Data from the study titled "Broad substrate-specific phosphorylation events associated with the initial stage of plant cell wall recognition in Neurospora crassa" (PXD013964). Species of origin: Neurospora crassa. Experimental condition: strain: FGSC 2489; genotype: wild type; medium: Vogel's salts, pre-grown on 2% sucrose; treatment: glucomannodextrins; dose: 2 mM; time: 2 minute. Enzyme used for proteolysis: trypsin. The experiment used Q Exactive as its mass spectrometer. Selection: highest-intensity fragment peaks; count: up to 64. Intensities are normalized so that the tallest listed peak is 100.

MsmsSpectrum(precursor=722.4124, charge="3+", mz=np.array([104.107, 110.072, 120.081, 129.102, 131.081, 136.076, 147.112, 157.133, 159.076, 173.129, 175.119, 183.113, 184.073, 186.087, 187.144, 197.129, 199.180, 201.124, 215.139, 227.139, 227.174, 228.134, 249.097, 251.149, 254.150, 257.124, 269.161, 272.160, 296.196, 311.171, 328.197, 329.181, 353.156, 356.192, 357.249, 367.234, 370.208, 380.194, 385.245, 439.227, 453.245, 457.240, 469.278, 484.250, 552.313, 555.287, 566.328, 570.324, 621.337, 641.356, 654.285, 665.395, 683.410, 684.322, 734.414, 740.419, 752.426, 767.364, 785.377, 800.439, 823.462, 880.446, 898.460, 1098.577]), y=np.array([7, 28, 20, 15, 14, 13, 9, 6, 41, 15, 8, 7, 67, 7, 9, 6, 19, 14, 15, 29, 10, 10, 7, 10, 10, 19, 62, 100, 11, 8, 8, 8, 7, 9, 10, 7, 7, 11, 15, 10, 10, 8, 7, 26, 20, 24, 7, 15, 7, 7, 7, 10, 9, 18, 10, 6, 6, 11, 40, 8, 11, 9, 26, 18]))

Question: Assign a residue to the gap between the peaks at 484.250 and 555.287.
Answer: The gap equals 71.037 and corresponds to alanine (A), which has a residue mass of 71.037.

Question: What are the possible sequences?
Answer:
1. SALIGGAAVTLLSILTEASQHL - 99%

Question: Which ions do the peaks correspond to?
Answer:
immonium H	110.072
a2	131.081
b2	159.076
internal VT-CO	173.129
internal VT-H2O	183.113
internal GGA	186.087
internal TL-CO	187.144
internal TL-H2O	197.129
internal LI-CO	199.180
internal VT	201.124
internal TL	215.139
internal LI	227.174
internal IGG	228.134
y2-H2O	251.149
b3-H2O	254.150
internal GGAA	257.124
y2	269.161
b3	272.160
internal SQH	353.156
a4	357.249
b4-H2O	367.234
y3-NH3	380.194
b4	385.245
y4	484.250
b7-H2O	552.313
y5	555.287
b7	570.324
b8	641.356
y7-H2O	767.364
y7	785.377
b10-H2O	823.462
y8-H2O	880.446
y8	898.460
y10	1098.577

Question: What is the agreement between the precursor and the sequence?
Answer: Calculated m/z 722.4107 implies an error of +2.3 ppm.

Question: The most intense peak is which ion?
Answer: m/z 272.160, ion b3, the first 3 residues (SAL), charge 1+.

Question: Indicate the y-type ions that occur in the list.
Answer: y2, y4, y5, y7, y8 and y10.

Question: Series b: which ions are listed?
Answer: b2, b3, b4, b7 and b8.